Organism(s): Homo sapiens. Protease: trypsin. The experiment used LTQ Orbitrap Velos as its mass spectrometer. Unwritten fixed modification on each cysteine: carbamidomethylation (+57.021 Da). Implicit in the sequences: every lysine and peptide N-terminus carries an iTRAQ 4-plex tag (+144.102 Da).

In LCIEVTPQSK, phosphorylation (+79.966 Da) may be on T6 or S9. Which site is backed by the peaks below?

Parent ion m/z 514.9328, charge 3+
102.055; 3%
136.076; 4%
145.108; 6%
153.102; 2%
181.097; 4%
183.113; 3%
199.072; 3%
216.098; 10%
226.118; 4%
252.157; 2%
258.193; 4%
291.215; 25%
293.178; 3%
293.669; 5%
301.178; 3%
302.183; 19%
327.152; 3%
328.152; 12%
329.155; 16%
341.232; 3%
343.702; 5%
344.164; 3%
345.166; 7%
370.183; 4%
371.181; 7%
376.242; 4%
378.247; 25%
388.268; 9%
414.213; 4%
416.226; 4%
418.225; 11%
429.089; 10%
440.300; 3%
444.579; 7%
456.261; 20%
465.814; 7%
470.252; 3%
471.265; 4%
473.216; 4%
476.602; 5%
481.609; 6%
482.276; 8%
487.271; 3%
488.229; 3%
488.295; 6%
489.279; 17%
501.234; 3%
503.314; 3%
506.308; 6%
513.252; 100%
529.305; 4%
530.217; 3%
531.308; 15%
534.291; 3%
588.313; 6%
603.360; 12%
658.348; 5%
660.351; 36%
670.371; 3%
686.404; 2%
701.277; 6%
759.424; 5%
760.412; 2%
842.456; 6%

Result: site T6, LCIEVT[Phospho]PQSK. The ions y4(2+) at 302.183, y2 at 378.247 and y4 at 603.360 fit T6 and not S9.

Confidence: confident, 99%
Peaks accounted for:
  660.35 b4
  378.25 y2
  291.22 y1
  302.18 y4(2+)
  489.28 y3-NH3
  531.31 b3
  603.36 y4
  418.23 b2
  482.28 precursor-H3PO4(3+)
  506.31 y3
  488.30 y3-H2O
  842.46 b6-H3PO4
  293.67 y4-NH3(2+)
  759.42 b5
  343.70 y5-H3PO4(2+)
  258.19 b1
  293.18 y4-H2O(2+)
  503.31 a3
  102.06 imm E
  686.40 y5-H3PO4